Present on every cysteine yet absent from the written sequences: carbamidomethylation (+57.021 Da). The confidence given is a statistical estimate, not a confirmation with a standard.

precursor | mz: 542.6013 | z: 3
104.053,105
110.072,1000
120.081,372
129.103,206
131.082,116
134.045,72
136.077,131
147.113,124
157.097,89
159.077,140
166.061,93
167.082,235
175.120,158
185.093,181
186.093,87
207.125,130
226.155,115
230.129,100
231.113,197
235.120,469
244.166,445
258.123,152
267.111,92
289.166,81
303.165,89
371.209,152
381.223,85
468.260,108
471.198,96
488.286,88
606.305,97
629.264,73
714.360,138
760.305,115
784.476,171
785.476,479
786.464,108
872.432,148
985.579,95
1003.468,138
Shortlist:
- QFLPHMSAGFEHPK (confidence 0.90)
Mass error: +0.0 ppm
Intensity explained: 64%
Protein: Spermidine synthase (spe-3, Q9Y8H7)
Position in protein: 128-141
Organism: Neurospora crassa
Observed mass: 1624.782 Da
Order taken from the database: Q1-H5, S7-A8, G9-E11
Matched peaks: 110.072 = H immonium, 235.120 = internal-PH, 244.166 = y2, 120.081 = F immonium, 129.103 = y1-H2O, 371.209 = b3-H2O, 258.123 = b2-H2O, 872.432 = y8, 159.077 = internal-SA, 714.360 = y6, 1003.468 = y9, 207.125 = internal-PH-CO, 147.113 = y1, 131.082 = internal-SA-CO, 226.155 = y2-H2O, 468.260 = b4-H2O, 104.053 = M immonium, 606.305 = b5-NH3, 471.198 = internal-GFEH, 267.111 = internal-EH, 303.165 = b5-H2O^2+, 381.223 = y3

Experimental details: Sample: Neurospora crassa. Recorded for this sample: strain: FGSC 2489; genotype: wild type; medium: Vogel's salts, pre-grown on 2% sucrose; treatment: cellobiose; dose: 0.5%; time: 2 minute. The proteins underwent trypsin digestion. Instrument of acquisition: Q Exactive.